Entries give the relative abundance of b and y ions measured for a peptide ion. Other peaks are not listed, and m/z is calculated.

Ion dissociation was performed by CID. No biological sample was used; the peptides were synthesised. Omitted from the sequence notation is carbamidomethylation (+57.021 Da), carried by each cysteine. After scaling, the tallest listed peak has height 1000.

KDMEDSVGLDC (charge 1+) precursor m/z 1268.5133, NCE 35
464.1810 ... 10 "y4"
504.2122 ... 30 "b4"
563.2494 ... 10 "y5"
619.2392 ... 250 "b5"
650.2814 ... 30 "y6"
706.2712 ... 50 "b6"
765.3083 ... 10 "y7"
805.3397 ... 350 "b7"
862.3611 ... 60 "b8"
975.4452 ... 410 "b9"
1025.3915 ... 40 "y9"
1090.4722 ... 1000 "b10"

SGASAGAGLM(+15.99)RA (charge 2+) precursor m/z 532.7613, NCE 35
216.0979 ... 20 "b3"
246.1561 ... 60 "y2"
303.1299 ... 10 "b4"
317.6707 ... 30 "y6++"
346.1814 ... 20 "y7++"
374.1670 ... 60 "b5"
381.7000 ... 40 "y8++"
393.1915 ... 210 "y3"
425.2160 ... 80 "y9++"
431.1885 ... 90 "b6"
460.7346 ... 150 "y10++"
488.2375 ... 1000 "b11++"
489.2453 ... 270 "y11++"
502.2256 ... 200 "b7"
506.2755 ... 180 "y4"
559.2471 ... 30 "b8"
563.2970 ... 730 "y5"
634.3341 ... 490 "y6"
672.3311 ... 60 "b9"
691.3556 ... 310 "y7"
762.3927 ... 80 "y8"
819.3665 ... 40 "b10"
849.4247 ... 70 "y9"

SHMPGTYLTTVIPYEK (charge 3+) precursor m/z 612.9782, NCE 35
225.0982 ... 42 "b2"
356.1387 ... 42 "b3"
425.2395 ... 42 "y7++"
444.2076 ... 167 "b8++"
475.7633 ... 62 "y8++"
494.7315 ... 208 "b9++"
532.3054 ... 21 "y9++"
536.2715 ... 854 "y4"
545.2553 ... 229 "b10++"
594.7896 ... 417 "b11++"
649.3555 ... 1000 "y5"
651.3315 ... 708 "b12++"
692.8716 ... 21 "y12++"
741.3979 ... 21 "y13++"
748.4240 ... 312 "y6"
774.3239 ... 83 "b7"
781.3896 ... 42 "b14++"
845.9109 ... 62 "b15++"
849.4716 ... 146 "y7"
887.4080 ... 62 "b8"
950.5193 ... 146 "y8"

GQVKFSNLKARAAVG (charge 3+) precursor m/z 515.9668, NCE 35
175.1077 ... 20 "y2"
186.0873 ... 160 "b2"
207.1290 ... 20 "b4++"
285.1557 ... 70 "b3"
324.1792 ... 20 "b6++"
336.7112 ... 60 "y7++"
393.2532 ... 80 "y8++"
413.2507 ... 30 "b4"
437.7427 ... 30 "b8++"
450.2747 ... 30 "y9++"
473.2831 ... 70 "y5"
493.7907 ... 110 "y10++"
501.7902 ... 10 "b9++"
544.3202 ... 480 "y6"
560.3191 ... 50 "b5"
567.3250 ... 390 "y11++"
615.3593 ... 30 "b11++"
631.3724 ... 1000 "y12++"
647.3511 ... 40 "b6"
650.8779 ... 30 "b12++"
672.4152 ... 380 "y7"
680.9066 ... 590 "y13++"
686.3964 ... 210 "b13++"
735.9306 ... 100 "b14++"
744.9359 ... 30 "y14++"
761.3940 ... 130 "b7"
785.4992 ... 30 "y8"
874.4781 ... 70 "b8"
986.5742 ... 10 "y10"
1133.6426 ... 20 "y11"

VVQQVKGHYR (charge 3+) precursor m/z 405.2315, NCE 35
199.1441 ... 100 "b2"
327.2027 ... 20 "b3"
330.6824 ... 20 "y5++"
380.2166 ... 20 "y6++"
444.2459 ... 60 "y7++"
508.2752 ... 1000 "y8++"
532.2626 ... 20 "y4"
557.8094 ... 200 "y9++"

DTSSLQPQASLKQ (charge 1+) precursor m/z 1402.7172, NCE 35
475.2875 ... 20 "y4"
504.2300 ... 20 "b5"
546.3246 ... 60 "y5"
632.2886 ... 40 "b6"
771.4359 ... 1000 "y7"
857.4000 ... 30 "b8"
899.4945 ... 30 "y8"
928.4371 ... 130 "b9"
1012.5786 ... 50 "y9"
1015.4691 ... 90 "b10"
1099.6106 ... 80 "y10"
1128.5531 ... 180 "b11"
1186.6426 ... 90 "y11"
1256.6481 ... 50 "b12"
1287.6903 ... 510 "y12"

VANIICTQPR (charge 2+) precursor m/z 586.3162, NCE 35
175.1190 ... 10 "y1"
272.1717 ... 310 "y2"
285.1557 ... 210 "b3"
387.7000 ... 30 "y6++"
398.2398 ... 350 "b4"
400.2303 ... 160 "y3"
501.2780 ... 530 "y4"
511.3239 ... 290 "b5"
536.7820 ... 60 "y9++"
661.3086 ... 840 "y5"
671.3545 ... 80 "b6"
772.4022 ... 50 "b7"
774.3927 ... 1000 "y6"
887.4767 ... 140 "y7"
900.4608 ... 230 "b8"
1001.5197 ... 90 "y8"

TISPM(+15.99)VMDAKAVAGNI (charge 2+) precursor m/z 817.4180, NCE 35
246.1448 ... 10 "y2"
303.1663 ... 30 "y3"
374.2034 ... 100 "y4"
544.3090 ... 30 "y6"
546.2592 ... 10 "b5"
618.3098 ... 20 "y12++"
645.3276 ... 100 "b6"
666.8361 ... 1000 "y13++"
672.4039 ... 40 "y7"
694.8492 ... 40 "b14++"
710.3522 ... 350 "y14++"
743.4410 ... 190 "y8"
751.8707 ... 270 "b15++"
766.8942 ... 30 "y15++"
776.3681 ... 70 "b7"
858.4680 ... 90 "y9"
891.3951 ... 40 "b8"
962.4322 ... 40 "b9"
989.5084 ... 110 "y10"
1088.5769 ... 40 "y11"
1090.5271 ... 40 "b10"
1161.5642 ... 30 "b11"
1260.6327 ... 220 "b12"
1331.6698 ... 70 "b13"
1332.6650 ... 100 "y13"
1388.6913 ... 30 "b14"
1419.6970 ... 50 "y14"